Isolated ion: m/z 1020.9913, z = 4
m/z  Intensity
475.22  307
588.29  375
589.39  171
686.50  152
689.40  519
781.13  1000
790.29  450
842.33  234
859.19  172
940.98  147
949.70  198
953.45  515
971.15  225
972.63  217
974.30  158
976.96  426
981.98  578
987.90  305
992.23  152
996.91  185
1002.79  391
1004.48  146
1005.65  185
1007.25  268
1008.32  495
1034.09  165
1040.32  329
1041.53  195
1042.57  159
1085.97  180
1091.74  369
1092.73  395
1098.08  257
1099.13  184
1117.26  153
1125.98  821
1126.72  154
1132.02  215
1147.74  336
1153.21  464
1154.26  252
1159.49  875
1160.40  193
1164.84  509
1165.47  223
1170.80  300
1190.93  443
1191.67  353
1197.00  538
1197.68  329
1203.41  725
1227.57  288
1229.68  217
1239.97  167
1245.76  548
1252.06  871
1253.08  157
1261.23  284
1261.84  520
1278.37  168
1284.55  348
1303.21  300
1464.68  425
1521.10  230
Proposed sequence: RVSRS[+79.9663]LDGAPIGVVDQS[+79.9663]PPGEGSVPGPGVISYTTIQDGR (doubtful, 35%); else RVS[+79.9663]RSLDGAPIGVVDQS[+79.9663]PPGEGSVPGPGVISYTTIQDGR (doubtful, 35%); else RVS[+79.9663]RS[+79.9663]LDGAPIGVVDQSPPGEGSVPGPGVISYTTIQDGR (doubtful, 10%)
Too few site-determining ions to place the modification firmly.
Fragment matches, assuming the first: 781.13 = y15++ | 1245.76 = b36+++ | 689.40 = y6 | 953.45 = y8 | 790.29 = y7 | 976.96 = b29+++ | 1464.68 = b29++ | 1092.73 = y22++ | 588.29 = y5 | 1191.67 = b12-H3PO4 | 1040.32 = y9 | 475.22 = y4 | 1261.23 = b24++ | 1098.08 = b32+++ | 1521.10 = b30++ or y30-H2O++ | 1165.47 = b34+++ | 996.91 = p-H3PO4++++ | 589.39 = y5 13C | 1004.48 = b9-H2O

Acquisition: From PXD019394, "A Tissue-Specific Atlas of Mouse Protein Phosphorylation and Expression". The biological material was derived from Mus musculus. The proteins were cleaved with trypsin. Measured on LTQ Orbitrap (CID). Expect fragment mass errors of up to 0.5 m/z.